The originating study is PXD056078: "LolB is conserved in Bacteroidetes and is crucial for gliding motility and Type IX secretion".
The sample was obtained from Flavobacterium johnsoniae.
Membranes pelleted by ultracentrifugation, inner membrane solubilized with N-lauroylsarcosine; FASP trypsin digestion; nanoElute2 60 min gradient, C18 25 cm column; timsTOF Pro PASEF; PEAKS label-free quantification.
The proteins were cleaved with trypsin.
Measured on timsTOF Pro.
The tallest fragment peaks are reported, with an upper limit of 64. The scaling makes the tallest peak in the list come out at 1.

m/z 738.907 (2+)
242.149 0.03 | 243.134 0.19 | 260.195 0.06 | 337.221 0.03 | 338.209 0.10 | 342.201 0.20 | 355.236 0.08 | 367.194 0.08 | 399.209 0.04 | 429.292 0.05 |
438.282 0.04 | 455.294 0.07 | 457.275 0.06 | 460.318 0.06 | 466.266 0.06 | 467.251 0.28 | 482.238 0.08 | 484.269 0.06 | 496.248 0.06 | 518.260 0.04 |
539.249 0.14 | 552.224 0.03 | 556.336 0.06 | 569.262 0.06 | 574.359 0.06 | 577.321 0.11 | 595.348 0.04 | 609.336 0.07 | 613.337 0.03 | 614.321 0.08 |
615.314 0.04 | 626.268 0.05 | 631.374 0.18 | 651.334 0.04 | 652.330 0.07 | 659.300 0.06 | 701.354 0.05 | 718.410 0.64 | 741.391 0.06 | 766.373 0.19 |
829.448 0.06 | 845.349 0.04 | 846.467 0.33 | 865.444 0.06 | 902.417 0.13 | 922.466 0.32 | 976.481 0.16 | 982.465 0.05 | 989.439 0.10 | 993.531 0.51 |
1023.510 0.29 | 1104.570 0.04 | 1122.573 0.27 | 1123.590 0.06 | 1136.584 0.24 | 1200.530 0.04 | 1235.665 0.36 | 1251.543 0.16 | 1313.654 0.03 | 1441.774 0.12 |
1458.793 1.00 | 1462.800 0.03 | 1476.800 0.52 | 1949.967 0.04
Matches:
  QLLEFQSGNSLIK (0.99)
Modified residues: none
Share of listed intensity explained: 47%
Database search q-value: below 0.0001
Protein: Chaperone protein ClpB (clpB, A5FED1)
Observed mass: 1475.799 Da
Fragment annotation:
242.149 → b2
260.195 → y2
337.221 → b3-H2O
338.209 → b3-NH3
355.236 → b3
460.318 → y4
466.266 → b4-H2O
467.251 → b4-NH3
484.269 → b4
518.260 → internal-LEFQ
556.336 → y5-H2O
574.359 → y5
609.336 → y11-H2O^2
613.337 → b5-H2O
614.321 → b5-NH3
631.374 → y6
718.410 → y7
741.391 → b6-H2O
829.448 → y8-NH3
846.467 → y8
993.531 → y9
1104.570 → y10-H2O
1122.573 → y10
1235.665 → y11
1313.654 → b12-NH3
1476.800 → parent
Likely also present: EIVLTGVNIGDYGK, charge 2, m/z 739.40; its peaks: b2 243.134, b3 342.201, y3 367.194, y6 652.330, y7 766.373, y8 865.444, y9 922.466, y10 1023.510